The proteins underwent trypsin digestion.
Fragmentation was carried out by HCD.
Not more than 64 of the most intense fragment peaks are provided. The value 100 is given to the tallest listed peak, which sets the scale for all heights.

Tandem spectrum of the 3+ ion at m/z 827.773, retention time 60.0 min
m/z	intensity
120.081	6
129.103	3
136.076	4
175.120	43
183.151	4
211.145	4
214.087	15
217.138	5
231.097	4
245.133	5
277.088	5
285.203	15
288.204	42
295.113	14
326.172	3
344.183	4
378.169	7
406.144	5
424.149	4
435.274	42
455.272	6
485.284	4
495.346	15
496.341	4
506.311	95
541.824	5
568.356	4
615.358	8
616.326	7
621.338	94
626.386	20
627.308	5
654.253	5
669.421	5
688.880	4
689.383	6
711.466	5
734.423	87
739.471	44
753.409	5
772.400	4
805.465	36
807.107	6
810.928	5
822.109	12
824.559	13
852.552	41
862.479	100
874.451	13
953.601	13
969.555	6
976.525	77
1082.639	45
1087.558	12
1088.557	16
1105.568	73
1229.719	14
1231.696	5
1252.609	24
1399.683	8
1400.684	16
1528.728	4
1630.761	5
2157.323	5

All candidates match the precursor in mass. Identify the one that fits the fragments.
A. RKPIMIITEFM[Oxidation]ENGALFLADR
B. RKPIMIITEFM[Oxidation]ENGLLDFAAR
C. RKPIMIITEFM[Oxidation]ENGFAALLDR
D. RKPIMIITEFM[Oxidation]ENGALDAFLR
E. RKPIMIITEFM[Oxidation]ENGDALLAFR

D, namely RKPIMIITEFM[Oxidation]ENGALDAFLR. Tally of matched b and y ions: 23 for A, 20 for B, 20 for C, 26 for D and 21 for E.

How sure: 99%
Fragment assignments: 175.120 y1, 288.204 y2, 435.274 y3, 506.311 y4, 621.338 y5, 734.423 y6, 805.465 y7, 862.479 y8, 976.525 y9, 1105.568 y10, 1252.609 y11, 1399.683 y12, 1528.728 y13, 285.203 b2, 495.346 b4, 626.386 b5, 739.471 b6, 852.552 b7, 953.601 b8, 1082.639 b9, 541.824 b9^2+, 1229.719 b10, 615.358 b10^2+, 688.880 b11^2+, 753.409 b12^2+, 874.451 b15^2+, 1087.558 y10-H2O, 1088.557 y10-NH3, 824.559 a7, 822.109 parent-NH3^3+, 183.151 int. PI-CO, 211.145 int. PI, 217.138 int. IM-CO, 231.097 int. TE, 245.133 int. IM, 277.088 int. M[Oxidation]E, 295.113 int. FM[Oxidation], 326.172 int. ITE-H2O, 344.183 int. ITE, 378.169 int. TEF, 455.272 int. PIMI, 568.356 int. PIMII, 120.081 immonium F, 689.383 b11^2+ iso1